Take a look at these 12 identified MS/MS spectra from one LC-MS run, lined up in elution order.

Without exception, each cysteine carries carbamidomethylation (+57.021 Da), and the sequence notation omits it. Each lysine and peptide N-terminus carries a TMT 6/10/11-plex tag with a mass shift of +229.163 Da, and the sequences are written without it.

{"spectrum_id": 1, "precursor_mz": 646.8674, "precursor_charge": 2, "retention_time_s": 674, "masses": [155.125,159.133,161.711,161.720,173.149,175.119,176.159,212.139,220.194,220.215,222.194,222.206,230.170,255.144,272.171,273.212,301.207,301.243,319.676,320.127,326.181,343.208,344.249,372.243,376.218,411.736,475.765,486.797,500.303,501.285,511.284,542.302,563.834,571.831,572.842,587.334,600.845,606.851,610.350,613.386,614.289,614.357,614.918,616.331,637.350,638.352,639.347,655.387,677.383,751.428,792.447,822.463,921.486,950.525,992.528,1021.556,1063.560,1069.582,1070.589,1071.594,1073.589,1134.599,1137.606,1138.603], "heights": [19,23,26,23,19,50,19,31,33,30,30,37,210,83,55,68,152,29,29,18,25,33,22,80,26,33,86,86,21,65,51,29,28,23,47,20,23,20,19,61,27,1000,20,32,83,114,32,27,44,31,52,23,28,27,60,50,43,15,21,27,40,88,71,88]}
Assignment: AAEHLAQAPR - very strong
Fragment matches:
175.12 → y(1) +R
272.17 → y(2) +P
343.21 → y(3) +A
542.30 → y(5) +AQ
655.39 → y(6) +L
792.45 → y(7) +H
921.49 → y(8) +E
992.53 → y(9) +A
301.21 → b(1) +A
372.24 → b(2) +A
501.29 → b(3) +E
751.43 → b(5) +HL
376.22 → b(5)²⁺
822.46 → b(6) +A
411.74 → b(6)²⁺
950.53 → b(7) +Q
475.77 → b(7)²⁺
1021.56 → b(8) +A
511.28 → b(8)²⁺
255.14 → y(2)-NH3
326.18 → y(3)-NH3
273.21 → a(1)
344.25 → a(2)
230.17 → cleaved tag

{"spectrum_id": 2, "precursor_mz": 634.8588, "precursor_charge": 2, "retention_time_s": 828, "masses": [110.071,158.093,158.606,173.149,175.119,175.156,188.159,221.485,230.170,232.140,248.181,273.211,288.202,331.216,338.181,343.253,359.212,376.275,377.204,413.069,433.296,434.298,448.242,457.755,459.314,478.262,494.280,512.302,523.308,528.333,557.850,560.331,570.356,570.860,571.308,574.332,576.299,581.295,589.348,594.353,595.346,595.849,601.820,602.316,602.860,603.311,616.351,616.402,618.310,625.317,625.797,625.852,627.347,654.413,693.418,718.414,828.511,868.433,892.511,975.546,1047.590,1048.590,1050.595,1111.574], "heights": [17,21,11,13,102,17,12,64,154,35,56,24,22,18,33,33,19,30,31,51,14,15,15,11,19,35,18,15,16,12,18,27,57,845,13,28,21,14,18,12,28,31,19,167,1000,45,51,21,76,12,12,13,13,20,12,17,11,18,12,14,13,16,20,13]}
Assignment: M(ox)AQAVM(ox)K - strong
Fragment matches:
376.28 → y(1) +K
523.31 → y(2) +M(ox)
693.42 → y(4) +AV
892.51 → y(6) +AQ
377.20 → b(1) +M(ox)
448.24 → b(2) +A
576.30 → b(3) +Q
459.31 → y(2)-CH4SO
828.51 → y(6)-CH4SO
512.30 → b(3)-CH4SO
602.86 → prec-CH4SO²⁺
625.85 → prec-H2O²⁺
230.17 → cleaved tag

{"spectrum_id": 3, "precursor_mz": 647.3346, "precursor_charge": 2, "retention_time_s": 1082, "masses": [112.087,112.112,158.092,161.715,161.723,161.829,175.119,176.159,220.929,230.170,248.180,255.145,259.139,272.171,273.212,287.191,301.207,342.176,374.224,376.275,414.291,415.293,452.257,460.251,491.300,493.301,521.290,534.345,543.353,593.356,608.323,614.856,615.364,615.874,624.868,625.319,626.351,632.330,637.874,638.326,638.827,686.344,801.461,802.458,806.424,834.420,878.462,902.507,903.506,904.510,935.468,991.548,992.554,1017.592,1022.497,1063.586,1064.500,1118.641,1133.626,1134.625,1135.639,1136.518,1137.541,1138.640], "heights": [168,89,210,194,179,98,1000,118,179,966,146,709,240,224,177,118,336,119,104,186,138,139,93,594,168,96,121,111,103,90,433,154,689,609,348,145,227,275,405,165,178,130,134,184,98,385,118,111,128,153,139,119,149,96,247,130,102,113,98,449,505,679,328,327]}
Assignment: GSFSPETSPR - very strong
Fragment matches:
175.12 → y(1) +R
272.17 → y(2) +P
460.25 → y(4) +TS
686.34 → y(6) +PE
287.19 → b(1) +G
374.22 → b(2) +S
521.29 → b(3) +F
608.32 → b(4) +S
834.42 → b(6) +PE
935.47 → b(7) +T
1022.50 → b(8) +S
158.09 → y(1)-NH3
255.15 → y(2)-NH3
342.18 → y(3)-NH3
493.30 → a(3)
806.42 → a(6)
638.33 → prec-H2O²⁺
638.83 → prec-NH3²⁺
112.09 → imm. R-NH3
230.17 → cleaved tag

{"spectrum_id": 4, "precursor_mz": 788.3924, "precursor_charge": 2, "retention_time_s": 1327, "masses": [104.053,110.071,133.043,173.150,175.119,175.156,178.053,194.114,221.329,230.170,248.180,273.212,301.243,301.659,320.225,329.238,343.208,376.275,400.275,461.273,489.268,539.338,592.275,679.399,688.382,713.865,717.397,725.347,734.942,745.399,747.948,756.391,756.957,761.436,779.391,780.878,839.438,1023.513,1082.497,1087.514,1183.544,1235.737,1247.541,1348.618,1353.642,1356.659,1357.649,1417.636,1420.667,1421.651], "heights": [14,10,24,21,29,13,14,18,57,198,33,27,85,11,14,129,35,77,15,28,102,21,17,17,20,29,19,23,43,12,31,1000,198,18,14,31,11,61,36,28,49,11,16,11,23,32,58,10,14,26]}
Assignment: VCPSCGM(ox)YK - very strong
Fragment matches:
376.28 → y(1) +K
539.34 → y(2) +Y
1087.51 → y(7)
1247.54 → y(8) +C
329.24 → b(1) +V
489.27 → b(2) +C
679.40 → y(4)-CH4SO
1023.51 → y(7)-CH4SO
1183.54 → y(8)-CH4SO
301.24 → a(1)
461.27 → a(2)
756.39 → prec-CH4SO²⁺
779.39 → prec-H2O²⁺
104.05 → imm. M
133.04 → imm. C(cam)
230.17 → cleaved tag

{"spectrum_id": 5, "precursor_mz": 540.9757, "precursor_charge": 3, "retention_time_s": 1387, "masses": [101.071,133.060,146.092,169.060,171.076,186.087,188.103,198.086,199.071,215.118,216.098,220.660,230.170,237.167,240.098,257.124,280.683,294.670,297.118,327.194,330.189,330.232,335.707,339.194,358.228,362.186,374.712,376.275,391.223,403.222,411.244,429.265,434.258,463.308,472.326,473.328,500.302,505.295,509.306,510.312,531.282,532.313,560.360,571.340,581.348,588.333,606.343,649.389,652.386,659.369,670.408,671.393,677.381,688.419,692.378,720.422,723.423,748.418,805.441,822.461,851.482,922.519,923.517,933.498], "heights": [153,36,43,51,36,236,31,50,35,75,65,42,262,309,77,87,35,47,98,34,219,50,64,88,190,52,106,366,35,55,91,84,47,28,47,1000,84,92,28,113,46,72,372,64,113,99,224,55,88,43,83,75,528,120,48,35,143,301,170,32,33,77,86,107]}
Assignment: GFATAAGQQSPK - very strong
Fragment matches:
376.28 → y(1) +K
473.33 → y(2) +P
237.17 → y(2)²⁺
560.36 → y(3) +S
280.68 → y(3)²⁺
688.42 → y(4) +Q
434.26 → b(2) +GF
505.30 → b(3) +A
606.34 → b(4) +T
677.38 → b(5) +A
748.42 → b(6) +A
805.44 → b(7) +G
933.50 → b(8) +Q
670.41 → y(4)-H2O
671.39 → y(4)-NH3
335.71 → y(4)-H2O²⁺
588.33 → b(4)-H2O
659.37 → b(5)-H2O
649.39 → a(5)
720.42 → a(6)
186.09 → internal GQ
188.10 → internal QS-CO
198.09 → internal QS-H2O
216.10 → internal QS
257.12 → internal QQ
101.07 → imm. Q
230.17 → cleaved tag

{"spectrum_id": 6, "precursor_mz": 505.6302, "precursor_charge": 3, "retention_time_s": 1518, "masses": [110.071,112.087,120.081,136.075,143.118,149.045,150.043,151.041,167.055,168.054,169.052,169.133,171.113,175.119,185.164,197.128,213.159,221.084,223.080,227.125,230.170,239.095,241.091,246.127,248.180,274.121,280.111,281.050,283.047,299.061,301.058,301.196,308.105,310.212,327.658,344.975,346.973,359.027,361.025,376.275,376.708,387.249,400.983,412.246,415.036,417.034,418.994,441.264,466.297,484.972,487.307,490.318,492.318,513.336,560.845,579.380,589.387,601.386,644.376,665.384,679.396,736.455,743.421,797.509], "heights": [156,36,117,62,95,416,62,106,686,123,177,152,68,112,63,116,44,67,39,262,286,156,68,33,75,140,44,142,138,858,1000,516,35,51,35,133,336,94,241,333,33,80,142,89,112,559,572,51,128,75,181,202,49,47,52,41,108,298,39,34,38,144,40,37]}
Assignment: VHILGEM(ox)NK - strong
Fragment matches:
376.28 → y(1) +K
490.32 → y(2) +N
466.30 → b(2) +VH
579.38 → b(3) +I
110.07 → imm. H
230.17 → cleaved tag

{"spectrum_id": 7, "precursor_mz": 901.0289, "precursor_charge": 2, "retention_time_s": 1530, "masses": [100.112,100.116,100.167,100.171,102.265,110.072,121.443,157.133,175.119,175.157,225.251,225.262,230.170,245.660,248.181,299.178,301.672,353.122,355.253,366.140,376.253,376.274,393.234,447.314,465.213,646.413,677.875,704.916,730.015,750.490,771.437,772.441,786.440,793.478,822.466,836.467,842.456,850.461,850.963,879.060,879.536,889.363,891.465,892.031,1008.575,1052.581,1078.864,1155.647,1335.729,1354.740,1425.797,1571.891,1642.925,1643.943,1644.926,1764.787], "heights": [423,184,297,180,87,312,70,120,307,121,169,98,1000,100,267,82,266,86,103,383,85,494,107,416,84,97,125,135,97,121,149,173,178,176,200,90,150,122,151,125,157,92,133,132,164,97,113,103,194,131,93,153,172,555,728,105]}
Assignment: YKEEFAQAK - very strong
Fragment matches:
376.27 → y(1) +K
447.31 → y(2) +A
646.41 → y(4) +AQ
793.48 → y(5) +F
704.92 → y(8)²⁺ +KEE
393.23 → b(1) +Y
750.49 → b(2) +K
879.54 → b(3) +E
1008.58 → b(4) +E
1155.65 → b(5) +F
1354.74 → b(7) +AQ
677.88 → b(7)²⁺
892.03 → prec-H2O²⁺
230.17 → cleaved tag

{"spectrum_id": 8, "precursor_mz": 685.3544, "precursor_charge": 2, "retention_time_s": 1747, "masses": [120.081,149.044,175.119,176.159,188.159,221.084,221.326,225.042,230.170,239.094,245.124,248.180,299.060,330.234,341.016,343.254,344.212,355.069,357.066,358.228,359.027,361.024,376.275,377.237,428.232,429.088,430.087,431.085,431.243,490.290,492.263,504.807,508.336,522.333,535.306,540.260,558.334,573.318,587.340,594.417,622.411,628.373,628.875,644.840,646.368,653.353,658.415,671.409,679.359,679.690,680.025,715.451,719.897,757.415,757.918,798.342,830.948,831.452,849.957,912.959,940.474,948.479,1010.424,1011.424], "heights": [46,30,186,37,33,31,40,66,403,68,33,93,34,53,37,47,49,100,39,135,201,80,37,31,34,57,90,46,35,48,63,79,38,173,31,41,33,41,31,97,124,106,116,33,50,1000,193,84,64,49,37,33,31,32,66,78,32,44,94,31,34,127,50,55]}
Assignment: FDETM(ox)LVNR - strong
Fragment matches:
175.12 → y(1) +R
377.24 → b(1) +F
492.26 → b(2) +D
653.35 → prec-CH4SO²⁺
120.08 → imm. F
230.17 → cleaved tag

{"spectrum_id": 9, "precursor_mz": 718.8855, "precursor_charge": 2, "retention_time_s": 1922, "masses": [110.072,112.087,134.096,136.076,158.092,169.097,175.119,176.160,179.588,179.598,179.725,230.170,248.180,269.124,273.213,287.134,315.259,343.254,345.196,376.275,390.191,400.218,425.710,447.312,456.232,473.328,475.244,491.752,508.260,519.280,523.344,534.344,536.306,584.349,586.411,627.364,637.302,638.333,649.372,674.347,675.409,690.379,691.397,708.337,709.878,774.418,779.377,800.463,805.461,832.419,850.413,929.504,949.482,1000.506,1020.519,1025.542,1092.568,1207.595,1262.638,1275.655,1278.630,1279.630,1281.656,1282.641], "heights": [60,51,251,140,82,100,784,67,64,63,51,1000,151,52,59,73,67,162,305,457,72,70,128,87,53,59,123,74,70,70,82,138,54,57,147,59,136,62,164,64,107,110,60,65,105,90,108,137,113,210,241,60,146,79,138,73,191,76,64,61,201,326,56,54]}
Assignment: DYEAAAVALER - very strong
Fragment matches:
175.12 → y(1) +R
800.46 → y(8)
929.50 → y(9) +E
1092.57 → y(10) +Y
345.20 → b(1) +D
508.26 → b(2) +Y
637.30 → b(3) +E
708.34 → b(4) +A
779.38 → b(5) +A
850.41 → b(6) +A
949.48 → b(7) +V
1020.52 → b(8) +A
1262.64 → b(10) +LE
158.09 → y(1)-NH3
287.13 → y(2)-NH3
400.22 → y(3)-NH3
709.88 → prec-H2O²⁺
112.09 → imm. R-NH3
136.08 → imm. Y
230.17 → cleaved tag

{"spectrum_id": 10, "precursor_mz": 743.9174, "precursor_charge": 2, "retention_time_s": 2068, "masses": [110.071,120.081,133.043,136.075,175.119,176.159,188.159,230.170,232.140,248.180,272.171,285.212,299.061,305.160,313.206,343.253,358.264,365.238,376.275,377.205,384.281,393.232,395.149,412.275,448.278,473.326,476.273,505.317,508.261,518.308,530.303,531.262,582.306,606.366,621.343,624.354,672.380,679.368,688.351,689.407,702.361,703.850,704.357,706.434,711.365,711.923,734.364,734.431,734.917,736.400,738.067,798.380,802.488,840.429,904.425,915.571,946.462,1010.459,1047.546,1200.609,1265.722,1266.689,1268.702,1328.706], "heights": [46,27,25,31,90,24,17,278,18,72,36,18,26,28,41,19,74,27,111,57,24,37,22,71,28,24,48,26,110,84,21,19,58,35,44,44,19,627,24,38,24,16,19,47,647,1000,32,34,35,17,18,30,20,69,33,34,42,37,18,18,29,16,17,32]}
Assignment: YDLIM(ox)TEK - strong
Fragment matches:
376.28 → y(1) +K
505.32 → y(2) +E
606.37 → y(3) +T
377.21 → y(4)²⁺ +M(ox)
393.23 → b(1) +Y
508.26 → b(2) +D
621.34 → b(3) +L
734.43 → b(4) +I
358.26 → y(1)-H2O
689.41 → y(4)-CH4SO
802.49 → y(5)-CH4SO
915.57 → y(6)-CH4SO
365.24 → a(1)
706.43 → a(4)
136.08 → imm. Y
230.17 → cleaved tag

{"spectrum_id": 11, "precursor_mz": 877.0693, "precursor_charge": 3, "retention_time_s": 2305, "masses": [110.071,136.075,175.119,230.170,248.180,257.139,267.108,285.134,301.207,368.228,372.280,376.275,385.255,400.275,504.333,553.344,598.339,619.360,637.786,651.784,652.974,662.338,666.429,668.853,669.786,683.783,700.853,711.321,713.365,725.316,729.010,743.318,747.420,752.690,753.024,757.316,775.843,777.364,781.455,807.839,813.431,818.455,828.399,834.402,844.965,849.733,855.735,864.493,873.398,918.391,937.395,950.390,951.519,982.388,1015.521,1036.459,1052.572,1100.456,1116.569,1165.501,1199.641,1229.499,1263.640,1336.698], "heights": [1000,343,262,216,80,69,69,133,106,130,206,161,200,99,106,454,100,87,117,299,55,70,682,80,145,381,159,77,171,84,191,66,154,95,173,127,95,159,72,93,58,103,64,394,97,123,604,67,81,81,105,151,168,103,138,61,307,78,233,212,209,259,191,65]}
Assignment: AVM(ox)DDCYEHFTSM(ox)DLPAPLR - very strong
Fragment matches:
175.12 → y(1) +R
385.26 → y(3) +PL
553.34 → y(5) +PA
666.43 → y(6) +L
781.46 → y(7) +D
1015.52 → y(9) +SM(ox)
1116.57 → y(10) +T
1263.64 → y(11) +F
700.85 → y(12)²⁺ +H
301.21 → b(1) +A
400.28 → b(2) +V
662.34 → b(4) +M(ox)D
777.36 → b(5) +D
937.40 → b(6) +C
1100.46 → b(7) +Y
1229.50 → b(8) +E
683.78 → b(9)²⁺ +H
757.32 → b(10)²⁺ +F
807.84 → b(11)²⁺ +T
982.39 → b(14)²⁺ +SM(ox)D
368.23 → y(3)-NH3
864.49 → y(8)-CH4SO
951.52 → y(9)-CH4SO
1052.57 → y(10)-CH4SO
1199.64 → y(11)-CH4SO
1336.70 → y(12)-CH4SO
668.85 → y(12)-CH4SO²⁺
598.34 → b(4)-CH4SO
713.37 → b(5)-CH4SO
873.40 → b(6)-CH4SO
1036.46 → b(7)-CH4SO
1165.50 → b(8)-CH4SO
372.28 → a(2)
855.74 → prec-CH4SO³⁺
257.14 → internal HF-CO
267.11 → internal EH
285.13 → internal HF
110.07 → imm. H
136.08 → imm. Y
230.17 → cleaved tag

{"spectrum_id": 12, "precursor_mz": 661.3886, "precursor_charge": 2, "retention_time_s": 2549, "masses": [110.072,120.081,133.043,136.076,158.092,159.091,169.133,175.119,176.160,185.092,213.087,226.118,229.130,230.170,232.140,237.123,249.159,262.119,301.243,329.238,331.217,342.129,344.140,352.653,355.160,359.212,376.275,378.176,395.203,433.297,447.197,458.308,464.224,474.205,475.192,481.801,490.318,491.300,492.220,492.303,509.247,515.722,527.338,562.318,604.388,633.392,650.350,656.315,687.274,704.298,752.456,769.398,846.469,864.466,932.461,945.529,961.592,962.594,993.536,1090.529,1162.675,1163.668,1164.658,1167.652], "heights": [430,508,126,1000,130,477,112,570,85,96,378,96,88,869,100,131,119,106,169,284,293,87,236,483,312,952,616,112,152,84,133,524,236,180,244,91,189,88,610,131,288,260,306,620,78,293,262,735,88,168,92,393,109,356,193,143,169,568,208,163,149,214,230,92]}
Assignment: VYSIGDVLAR - strong
Fragment matches:
175.12 → y(1) +R
458.31 → y(4) +VLA
993.54 → y(9)
329.24 → b(1) +V
492.30 → b(2) +Y
864.47 → b(6)
158.09 → y(1)-NH3
229.13 → y(2)-NH3
945.53 → b(7)-H2O
301.24 → a(1)
136.08 → imm. Y
230.17 → cleaved tag

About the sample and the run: The sample was taken from Oceanidesulfovibrio marinus. Experimental condition: run type: fraction series; strain: CS1; material: cells. The digest was prepared with trypsin. MS2 spectra: HCD, acquired on Q Exactive Plus.